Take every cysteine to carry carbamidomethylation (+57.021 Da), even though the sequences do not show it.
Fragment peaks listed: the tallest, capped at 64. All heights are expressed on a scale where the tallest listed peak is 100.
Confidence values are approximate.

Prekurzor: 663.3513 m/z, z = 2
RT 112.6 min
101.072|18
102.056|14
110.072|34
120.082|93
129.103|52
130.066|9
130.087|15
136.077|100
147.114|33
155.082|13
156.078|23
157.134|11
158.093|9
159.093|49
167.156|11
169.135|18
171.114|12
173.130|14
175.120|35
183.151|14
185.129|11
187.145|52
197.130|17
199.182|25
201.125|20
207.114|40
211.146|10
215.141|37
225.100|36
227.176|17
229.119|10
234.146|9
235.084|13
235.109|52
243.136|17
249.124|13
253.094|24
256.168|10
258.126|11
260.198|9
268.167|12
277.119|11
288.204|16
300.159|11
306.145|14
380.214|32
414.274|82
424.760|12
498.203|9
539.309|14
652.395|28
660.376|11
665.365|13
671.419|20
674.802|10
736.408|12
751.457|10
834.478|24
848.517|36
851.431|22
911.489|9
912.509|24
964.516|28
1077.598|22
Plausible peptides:
#1 YAAWYGSIPGLK	confident, 99%
Mods: none | Formula: C65H92N14O16 | Error: +4.9 ppm | Explained intensity: 34% | From protein: Pyruvate dehydrogenase E1 component subunit beta (PDB1, Q5A5V6) | Residues: 181-192 | Organism: Candida albicans | Order taken from the database: Y1-A2, G6-I8, P9-G10
Assigned peaks: 136.077 -> Imm-Y, 414.274 -> y4, 129.103 -> y1-H2O, 235.109 -> b2, 159.093 -> Imm-W, 207.114 -> a2, 147.114 -> y1, 834.478 -> y8, 671.419 -> y7, 130.087 -> y1-NH3, 306.145 -> b3, 268.167 -> internal IPG, 260.198 -> y2

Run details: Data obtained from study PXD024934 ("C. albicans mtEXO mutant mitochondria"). Source organism: Candida albicans. Isolated mitochondria; filter-aided sample preparation with trypsin digestion on 30 kDa spin filters; LC-MS/MS on an LTQ Orbitrap Elite. Digestion: trypsin. The fragmentation method was HCD, and the measurements were made on LTQ Orbitrap Elite.